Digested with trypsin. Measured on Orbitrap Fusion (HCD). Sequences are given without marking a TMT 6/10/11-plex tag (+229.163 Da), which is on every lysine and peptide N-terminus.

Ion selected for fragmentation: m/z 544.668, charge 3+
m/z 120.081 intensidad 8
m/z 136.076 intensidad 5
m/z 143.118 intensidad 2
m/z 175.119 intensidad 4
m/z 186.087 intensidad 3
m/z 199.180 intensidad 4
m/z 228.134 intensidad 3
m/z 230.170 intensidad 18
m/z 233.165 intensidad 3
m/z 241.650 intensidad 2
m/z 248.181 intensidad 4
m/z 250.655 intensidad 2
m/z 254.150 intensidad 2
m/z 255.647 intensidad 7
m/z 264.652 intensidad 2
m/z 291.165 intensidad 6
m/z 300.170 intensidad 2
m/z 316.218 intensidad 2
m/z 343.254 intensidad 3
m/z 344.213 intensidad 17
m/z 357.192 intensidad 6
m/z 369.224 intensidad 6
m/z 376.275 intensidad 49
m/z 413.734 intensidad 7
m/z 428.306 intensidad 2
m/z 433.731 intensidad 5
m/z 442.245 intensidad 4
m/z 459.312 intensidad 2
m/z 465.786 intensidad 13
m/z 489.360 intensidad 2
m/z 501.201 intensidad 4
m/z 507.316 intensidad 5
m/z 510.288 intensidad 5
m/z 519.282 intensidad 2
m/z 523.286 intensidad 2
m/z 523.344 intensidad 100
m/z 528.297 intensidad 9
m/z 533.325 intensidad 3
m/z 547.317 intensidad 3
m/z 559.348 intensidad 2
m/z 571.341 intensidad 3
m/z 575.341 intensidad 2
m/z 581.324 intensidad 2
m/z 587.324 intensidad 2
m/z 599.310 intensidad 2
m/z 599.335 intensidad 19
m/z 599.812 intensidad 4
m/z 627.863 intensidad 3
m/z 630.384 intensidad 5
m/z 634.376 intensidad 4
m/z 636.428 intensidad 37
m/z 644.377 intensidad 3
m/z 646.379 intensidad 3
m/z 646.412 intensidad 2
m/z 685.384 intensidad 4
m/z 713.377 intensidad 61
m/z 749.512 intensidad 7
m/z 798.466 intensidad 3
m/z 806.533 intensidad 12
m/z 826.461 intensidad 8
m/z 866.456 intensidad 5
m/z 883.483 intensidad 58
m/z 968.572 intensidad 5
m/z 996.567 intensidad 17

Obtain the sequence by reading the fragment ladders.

From precursor m/z 544.668 and charge 3+, the neutral mass comes to 1630.982 Da.

y series, C-terminal residue first, counted from water plus a proton (19.018):
y1 376.275: +357.257 = K(+229.16)
y2 523.344: +147.069 = F
y3 636.428: +113.084 = L/I
y4 749.512: +113.084 = L/I
y5 806.533: +57.021 = G
The gap from the last y ion to the whole peptide (MH+) is 825.46, which corresponds to a gap (residues unknown)

b series read N-terminus first; origin at a proton (1.007):
b1 344.213: +343.206 = N with the terminal +229.16
b3 528.297: +184.084 = maybe P + S; order not shown
b4 599.335: +71.038 = A
b5 713.377: +114.042 = N
b6 826.461: +113.084 = L/I
b7 883.483: +57.022 = G
b8 996.567: +113.084 = L/I
MH+ less water exceeds the last b ion by 617.41, corresponding to a gap (residues unknown)

These singly charged ions give only part of the sequence: N<184.084>ANLGLLFK. I and L are not distinguished.

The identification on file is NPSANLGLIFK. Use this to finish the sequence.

PS weighs 184.085, for the gap of 184.084.
Whole peptide: calculated 1630.981 Da, measured 1630.982.

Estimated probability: 0.99
What each peak is: 376.275 = y(1); 523.344 = y(2); 636.428 = y(3); 749.512 = y(4); 806.533 = y(5); 344.213 = b(1); 528.297 = b(3); 599.335 = b(4); 713.377 = b(5); 826.461 = b(6); 883.483 = b(7); 996.567 = b(8); 510.288 = b(3)-H2O; 581.324 = b(4)-H2O; 866.456 = b(7)-NH3; 316.218 = a(1); 571.341 = a(4); 685.384 = a(5); 798.466 = a(6); 968.572 = a(8); 186.087 = AN internal; 228.134 = NL internal; 120.081 = imm(F); 230.170 = tag ion